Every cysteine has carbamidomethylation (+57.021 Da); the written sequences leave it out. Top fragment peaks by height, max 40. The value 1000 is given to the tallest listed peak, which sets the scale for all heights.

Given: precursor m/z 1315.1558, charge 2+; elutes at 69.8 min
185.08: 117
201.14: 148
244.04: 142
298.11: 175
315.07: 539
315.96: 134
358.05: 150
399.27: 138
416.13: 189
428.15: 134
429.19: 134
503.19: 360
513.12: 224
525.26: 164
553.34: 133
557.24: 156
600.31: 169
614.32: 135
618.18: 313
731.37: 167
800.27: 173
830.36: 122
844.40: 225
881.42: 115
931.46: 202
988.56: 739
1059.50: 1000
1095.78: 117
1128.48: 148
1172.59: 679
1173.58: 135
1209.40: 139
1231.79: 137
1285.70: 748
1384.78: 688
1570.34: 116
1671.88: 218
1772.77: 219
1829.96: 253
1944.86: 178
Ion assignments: 298.11 b3-NH3; 315.07 b3; 416.13 y3; 428.15 b4; 503.19 y4; 557.24 b5; 600.31 a6; 618.18 y5; 731.37 y6; 800.27 b8; 844.40 y7; 931.46 y8; 988.56 y9; 1059.50 y10; 1128.48 b12-H2O; 1172.59 y11; 1173.58 y11 iso1; 1285.70 y12; 1384.78 y13; 1671.88 y16; 1772.77 y17; 1829.96 y18; 1944.86 y19
Proposed peptides:
1. AQDIEAGDGTTSVVIIAGSLLDSCTK(+8.01) (99%)
PTMs: a heavy SILAC label on K26; Molecular formula: C103[13C]6H185N27[15N]2O43S; Theoretical neutral mass: 2628.3044 Da; Matched intensity: 77%; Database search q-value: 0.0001; Stretches of unproven order: A1-D3, A6-G7, T11-V13, C24-K26

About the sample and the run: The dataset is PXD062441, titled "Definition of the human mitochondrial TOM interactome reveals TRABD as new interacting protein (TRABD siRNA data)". Biological source: Homo sapiens. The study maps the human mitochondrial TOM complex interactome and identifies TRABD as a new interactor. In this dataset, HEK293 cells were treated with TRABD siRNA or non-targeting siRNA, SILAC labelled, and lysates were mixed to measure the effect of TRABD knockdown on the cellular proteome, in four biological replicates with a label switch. Conditions of this sample: strain: HEK293 Flp-In T-REx; material: whole cell lysate; medium: SILAC DMEM high glucose with 10% dialyzed FBS; time: 72 h after siRNA transfection; silac mix: TRABD siRNA versus non-targeting siRNA. Cleaved with trypsin. These are HCD spectra acquired on Orbitrap Ascend. The fragment scans are low resolution (about ±0.5 m/z).